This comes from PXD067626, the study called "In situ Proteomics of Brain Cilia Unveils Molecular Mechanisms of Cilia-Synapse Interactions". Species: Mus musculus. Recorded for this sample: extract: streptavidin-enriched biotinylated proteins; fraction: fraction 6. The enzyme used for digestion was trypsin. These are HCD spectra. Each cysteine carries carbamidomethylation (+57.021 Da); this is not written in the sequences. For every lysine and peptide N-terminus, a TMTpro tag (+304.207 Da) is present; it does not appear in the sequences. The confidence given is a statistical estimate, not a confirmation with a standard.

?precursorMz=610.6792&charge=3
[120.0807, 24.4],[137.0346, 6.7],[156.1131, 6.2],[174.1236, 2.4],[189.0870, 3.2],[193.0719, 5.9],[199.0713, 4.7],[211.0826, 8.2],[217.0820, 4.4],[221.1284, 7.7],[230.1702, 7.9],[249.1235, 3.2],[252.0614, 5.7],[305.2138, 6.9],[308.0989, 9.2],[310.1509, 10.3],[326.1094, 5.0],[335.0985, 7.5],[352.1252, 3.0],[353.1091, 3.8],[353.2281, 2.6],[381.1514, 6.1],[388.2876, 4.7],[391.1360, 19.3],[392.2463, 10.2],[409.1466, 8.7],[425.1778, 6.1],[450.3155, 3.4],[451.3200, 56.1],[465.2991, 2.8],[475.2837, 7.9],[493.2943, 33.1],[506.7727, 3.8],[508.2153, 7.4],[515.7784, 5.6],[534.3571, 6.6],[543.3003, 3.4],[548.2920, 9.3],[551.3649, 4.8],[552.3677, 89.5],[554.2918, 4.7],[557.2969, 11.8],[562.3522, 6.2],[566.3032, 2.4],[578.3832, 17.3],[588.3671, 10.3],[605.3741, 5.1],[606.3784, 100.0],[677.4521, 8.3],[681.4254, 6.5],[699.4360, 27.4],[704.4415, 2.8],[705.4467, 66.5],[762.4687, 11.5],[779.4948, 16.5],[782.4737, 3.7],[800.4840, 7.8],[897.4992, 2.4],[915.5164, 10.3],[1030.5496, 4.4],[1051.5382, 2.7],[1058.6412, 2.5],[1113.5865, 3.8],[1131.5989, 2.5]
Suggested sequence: STLVGH(ox)DTFTK, high, 90%
Chemical formula: C69[13C]14H134N16[15N]4O25
Calculated mass: 1829.0180 Da
Organism: Streptomyces avidinii
Measured neutral mass: 1829.016 Da
Ions assigned: b3 606.3784, y2 552.3677, b4 705.4467, y1 451.3200, b2 493.2943, y3 699.4360, imm. F 120.0807, a3 578.3832, b8-H2O++ 557.2969, b5 762.4687, b3-H2O 588.3671, internal-VGH(ox) 310.1509, b6 915.5164, b1 392.2463, a4 677.4521, internal-GH(ox) 211.0826, b2-H2O 475.2837, y4 800.4840, internal-TF-CO 221.1284, intact tag 305.2138, y2-H2O 534.3571, y3-H2O 681.4254, internal-VGH(ox)D 425.1778, b7++ 515.7784, internal-GH(ox)D 326.1094, internal-DT-H2O 199.0713, y7-H2O++ 554.2918, internal-DT 217.0820, b7 1030.5496, b7-H2O++ 506.7727, b8-H2O 1113.5865, y4-H2O 782.4737, internal-DT-CO 189.0870, internal-TF 249.1235, a2 465.2991, y6-NH3 1051.5382, b8 1131.5989, b8++ 566.3032